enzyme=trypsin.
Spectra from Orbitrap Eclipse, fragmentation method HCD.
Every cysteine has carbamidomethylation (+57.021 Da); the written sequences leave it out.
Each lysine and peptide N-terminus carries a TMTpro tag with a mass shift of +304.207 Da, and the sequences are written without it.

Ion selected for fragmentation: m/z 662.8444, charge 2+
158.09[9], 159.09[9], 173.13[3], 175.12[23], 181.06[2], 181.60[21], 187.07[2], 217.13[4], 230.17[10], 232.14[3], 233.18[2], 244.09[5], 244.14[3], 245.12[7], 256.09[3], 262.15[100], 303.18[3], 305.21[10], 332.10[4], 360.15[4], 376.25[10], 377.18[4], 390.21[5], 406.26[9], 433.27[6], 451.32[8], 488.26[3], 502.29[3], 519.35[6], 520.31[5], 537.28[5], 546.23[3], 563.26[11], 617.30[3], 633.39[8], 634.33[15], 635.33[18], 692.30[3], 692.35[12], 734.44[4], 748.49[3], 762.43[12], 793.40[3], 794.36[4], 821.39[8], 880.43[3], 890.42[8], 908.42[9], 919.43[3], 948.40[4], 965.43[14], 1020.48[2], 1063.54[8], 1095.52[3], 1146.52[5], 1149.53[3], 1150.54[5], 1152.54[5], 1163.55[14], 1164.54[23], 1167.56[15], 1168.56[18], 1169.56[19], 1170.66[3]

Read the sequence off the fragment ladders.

At charge 2+, a precursor m/z of 662.8444 gives a neutral mass of 1323.674 Da.

y ions: C-terminus first, starting mass water plus a proton (19.018):
y1 175.12: +156.10 = R
y2 262.15: +87.03 = S
y3 377.18: +115.03 = D
y4 563.26: +186.08 = W
y5 692.30: +129.04 = E
y7 919.43: +227.13 = a gap (could be A + R, or L/I + N, or Q + V, in either order)
End of the y ladder to MH+: 405.25 = T with the terminal +304.21

b series, N-terminal residue first, counted from a proton (1.007):
b1 406.26: +405.25 = T with the terminal +304.21
b2 519.35: +113.09 = L/I
b3 633.39: +114.04 = N
b4 762.43: +129.04 = E
b6 1063.54: +301.11 = a gap (could be D + W, in either order)
What is left from the last b ion to MH+ less water: 243.13 = a gap (could be R + S, in either order)

TLNEWDSR is the matched peptide, and its calculated mass is 1323.674 Da. Caveat: nothing in these steps tells L from I.

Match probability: 0.99
Interpreted peaks: y1 at 175.12, y2 at 262.15, y3 at 377.18, y4 at 563.26, y5 at 692.30, y7 at 919.43, b1 at 406.26, b2 at 519.35, b3 at 633.39, b4 at 762.43, b6 at 1063.54, y1-NH3 at 158.09, y2-H2O at 244.14, y2-NH3 at 245.12, y3-NH3 at 360.15, y4-NH3 at 546.23, a4 at 734.44, imm(W) at 159.09, whole tag at 305.21